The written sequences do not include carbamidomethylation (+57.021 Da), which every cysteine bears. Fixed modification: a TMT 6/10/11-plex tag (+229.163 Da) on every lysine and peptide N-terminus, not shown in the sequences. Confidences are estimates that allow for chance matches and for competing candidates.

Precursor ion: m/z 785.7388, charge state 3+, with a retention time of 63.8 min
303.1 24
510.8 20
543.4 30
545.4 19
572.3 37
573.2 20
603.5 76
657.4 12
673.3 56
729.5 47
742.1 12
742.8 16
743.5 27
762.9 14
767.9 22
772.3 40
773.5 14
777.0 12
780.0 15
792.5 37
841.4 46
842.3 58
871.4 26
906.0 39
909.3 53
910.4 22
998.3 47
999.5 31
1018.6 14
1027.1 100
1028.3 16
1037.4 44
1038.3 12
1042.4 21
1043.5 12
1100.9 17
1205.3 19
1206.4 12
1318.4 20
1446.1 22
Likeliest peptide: QQQQEGNYLQHVQLEQR
Estimated probability: 99%
Modifications: only the fixed ones; Chemical formula: C97[13C]4H160N31[15N]O33; Explained intensity: 56%; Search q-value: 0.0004; From protein: RanBP-type and C3HC4-type zinc finger-containing protein 1 (Rbck1, Q9WUB0); Residues the ladder does not order: Q1-E5, G6-N7, L14-E15, Q16-R17
Assigned peaks:
303.1	y2
545.4	y4
603.5	b8²⁺
657.4	y10²⁺
673.3	y5
742.8	y12²⁺
772.3	y6
792.5	b11²⁺
842.3	b12²⁺
871.4	b5 or y14²⁺
906.0	b13²⁺
909.3	y7
910.4	y7 iso1
1027.1	b15²⁺
1037.4	y8
1038.3	y8 iso1
1042.4	b7
1043.5	b7 iso1

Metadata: Organisms in this study: Homo sapiens and Mus musculus. Urea lysis, reduction/alkylation, methanol-chloroform precipitation, LysC/trypsin digestion, TMT10-plex labelling, basic-pH reversed-phase fractionation (12 fractions), nanoLC C18 with SPS-MS3 on an Orbitrap Fusion. Experimental condition: material: hippocampus; tmt channels: Ubqln2 knockout and wild type littermates mixed; method: TMT10-plex SPS-MS3, Orbitrap Fusion; fraction: 10. Enzyme used for proteolysis: trypsin. The spectra were recorded with CID fragmentation. Low-resolution MS/MS; allow 0.5 m/z on fragment masses.